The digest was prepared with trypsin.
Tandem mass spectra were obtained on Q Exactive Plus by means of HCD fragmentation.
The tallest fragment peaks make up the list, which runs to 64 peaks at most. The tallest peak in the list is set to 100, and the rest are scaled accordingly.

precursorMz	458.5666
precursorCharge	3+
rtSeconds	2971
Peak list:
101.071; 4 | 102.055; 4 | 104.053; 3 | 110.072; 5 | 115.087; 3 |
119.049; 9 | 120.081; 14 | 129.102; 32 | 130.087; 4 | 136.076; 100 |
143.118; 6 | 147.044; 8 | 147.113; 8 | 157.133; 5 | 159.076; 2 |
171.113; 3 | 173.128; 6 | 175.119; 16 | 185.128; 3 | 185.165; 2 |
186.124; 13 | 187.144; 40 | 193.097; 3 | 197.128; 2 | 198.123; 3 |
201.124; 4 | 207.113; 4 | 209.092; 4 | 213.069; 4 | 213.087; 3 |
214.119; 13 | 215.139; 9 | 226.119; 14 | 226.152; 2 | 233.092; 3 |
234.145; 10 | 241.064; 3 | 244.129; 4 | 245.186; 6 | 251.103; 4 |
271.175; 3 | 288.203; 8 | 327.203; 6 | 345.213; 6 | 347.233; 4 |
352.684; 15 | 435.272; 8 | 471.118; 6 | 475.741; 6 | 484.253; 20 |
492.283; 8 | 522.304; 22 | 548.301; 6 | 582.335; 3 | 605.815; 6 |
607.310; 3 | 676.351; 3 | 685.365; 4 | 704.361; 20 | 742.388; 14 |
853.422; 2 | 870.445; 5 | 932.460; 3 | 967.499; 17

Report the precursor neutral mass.
1372.678 Da, obtained as 3 × (m/z − 1.00728).

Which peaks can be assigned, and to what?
[(175.119, "y1"), (288.203, "y2"), (435.272, "y3"), (522.304, "y4"), (685.365, "y5"), (742.388, "y6"), (870.445, "y7"), (967.499, "y8"), (484.253, "y8++"), (548.301, "y9++"), (605.815, "y10++"), (271.175, "y2-NH3"), (853.422, "y7-NH3"), (475.741, "y8-NH3++"), (251.103, "a2"), (198.123, "internal PQ-CO"), (226.119, "internal PQ"), (244.129, "internal DK"), (101.071, "imm Q"), (120.081, "imm F"), (136.076, "imm Y")]

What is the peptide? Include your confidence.
YDKPQGYSFIR
Conf.: near certain, 99%
Other candidates: nothing close

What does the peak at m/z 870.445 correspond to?
The m/z 870.445 peak is y7, meaning the last 7 residues (QGYSFIR), charge 1+.

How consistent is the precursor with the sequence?
The mass error is +0.3 ppm, as the calculated m/z is 458.5665.